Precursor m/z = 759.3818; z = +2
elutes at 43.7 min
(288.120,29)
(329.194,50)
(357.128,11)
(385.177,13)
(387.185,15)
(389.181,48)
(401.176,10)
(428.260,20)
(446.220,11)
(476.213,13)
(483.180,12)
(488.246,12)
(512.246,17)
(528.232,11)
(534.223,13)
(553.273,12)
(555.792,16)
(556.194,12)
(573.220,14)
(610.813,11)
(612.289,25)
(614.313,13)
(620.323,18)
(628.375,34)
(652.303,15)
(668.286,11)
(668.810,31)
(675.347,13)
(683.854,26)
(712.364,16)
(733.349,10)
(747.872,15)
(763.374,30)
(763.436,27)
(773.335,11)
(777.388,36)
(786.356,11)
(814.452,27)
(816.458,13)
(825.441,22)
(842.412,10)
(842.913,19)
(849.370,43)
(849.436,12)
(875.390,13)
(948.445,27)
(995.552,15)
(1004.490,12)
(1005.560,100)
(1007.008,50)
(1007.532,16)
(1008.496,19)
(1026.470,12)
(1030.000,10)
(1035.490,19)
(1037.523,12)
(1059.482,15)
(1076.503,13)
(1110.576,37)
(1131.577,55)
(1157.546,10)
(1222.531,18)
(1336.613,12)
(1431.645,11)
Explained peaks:
288.120 → b3
329.194 → y3
387.185 → b4
428.260 → y4
628.375 → y6
814.452 → y7
1131.577 → y10
Putative IDs: {"SAEVSTEWSIVPGR": "probable"}
Molecular formula: C66H104N18O23
Error: -2.1 ppm
Share of listed intensity explained: 18%
Bond coverage: 6 of 13
Order not shown by the fragments: S1-E3, S5-E7, S9-I10, P12-R14

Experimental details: Organism: Arabidopsis thaliana. Experimental condition: extract: IgG bead affinity purification, in-gel tryptic digest. Proteolysis was carried out with trypsin. MS instrument: maXis.